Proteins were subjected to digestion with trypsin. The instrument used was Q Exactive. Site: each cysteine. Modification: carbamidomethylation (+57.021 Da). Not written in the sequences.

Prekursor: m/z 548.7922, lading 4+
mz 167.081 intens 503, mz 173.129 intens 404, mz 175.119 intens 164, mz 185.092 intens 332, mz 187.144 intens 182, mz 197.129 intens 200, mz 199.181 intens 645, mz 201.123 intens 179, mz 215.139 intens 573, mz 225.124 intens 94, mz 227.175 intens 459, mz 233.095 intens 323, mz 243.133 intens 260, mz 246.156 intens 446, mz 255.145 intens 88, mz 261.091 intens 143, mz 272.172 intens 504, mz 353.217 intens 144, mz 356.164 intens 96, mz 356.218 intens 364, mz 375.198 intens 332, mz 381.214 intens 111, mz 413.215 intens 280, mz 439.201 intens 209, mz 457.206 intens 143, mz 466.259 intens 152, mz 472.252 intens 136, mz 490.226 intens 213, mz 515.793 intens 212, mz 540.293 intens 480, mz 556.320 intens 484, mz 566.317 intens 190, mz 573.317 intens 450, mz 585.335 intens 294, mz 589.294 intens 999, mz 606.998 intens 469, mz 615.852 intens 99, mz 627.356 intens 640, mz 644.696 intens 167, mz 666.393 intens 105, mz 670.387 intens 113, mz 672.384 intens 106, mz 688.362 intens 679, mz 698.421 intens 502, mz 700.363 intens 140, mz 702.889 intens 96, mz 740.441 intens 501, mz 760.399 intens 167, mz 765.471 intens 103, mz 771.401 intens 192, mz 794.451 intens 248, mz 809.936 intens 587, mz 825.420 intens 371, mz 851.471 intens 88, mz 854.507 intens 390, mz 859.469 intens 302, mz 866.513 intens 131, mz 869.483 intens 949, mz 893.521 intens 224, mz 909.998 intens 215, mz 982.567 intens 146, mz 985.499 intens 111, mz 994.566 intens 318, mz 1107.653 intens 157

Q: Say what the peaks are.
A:
y1	175.119
a2	233.095
y2	246.156
b2	261.091
b3-H2O	356.164
y3	375.198
y7 2+	413.215
b4-H2O	457.206
y4	490.226
y14 3+	540.293
y15 3+	573.317
y5	589.294
y16 3+	606.998
y17 3+	644.696
y6	688.362
y12 2+	702.889
y13 2+	760.399
y14 2+	809.936
y7	825.420
y15 2+	859.469
y16 2+	909.998

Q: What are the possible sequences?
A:
  EMLTVVDRPVVQHVVDEAR (almost certain, 99%)
Probably mixed in: ILELAGNIPR (2+), giving b2 227.175, y2 272.172, b3 356.218, y5 556.320, y6 627.356, y7 740.441, y8 869.483, y9 982.567